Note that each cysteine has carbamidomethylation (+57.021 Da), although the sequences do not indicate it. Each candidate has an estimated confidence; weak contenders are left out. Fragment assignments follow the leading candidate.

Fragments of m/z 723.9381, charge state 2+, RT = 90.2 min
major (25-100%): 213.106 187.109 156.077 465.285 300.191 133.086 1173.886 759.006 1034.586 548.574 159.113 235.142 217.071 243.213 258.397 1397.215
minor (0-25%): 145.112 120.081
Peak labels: 156.077 -> y1+, 159.113 -> a2+, 187.109 -> b2+, 300.191 -> b3+, 465.285 -> y4+, 1034.586 -> y9+
Rank 1: SVLISLK[Acetyl]QAPLVH
Assignment confidence: strong
Mods: acetylation on K7; Calculated monoisotopic mass: 1445.8606 Da; Cleavages seen: 5 of 12; Source protein: Clathrin light chain A (Clta, O08585); Position in protein: 223-235; Taxon: Mus musculus; Precursor neutral mass: 1445.862 Da

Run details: The biological source of the sample is Mus musculus. The sample: strain: 3T3-L1; material: differentiating adipocyte cells; extract: acetyl-lysine peptide immunoaffinity enrichment. Peptides were generated by digestion with trypsin. MS instrument: Q Exactive HF.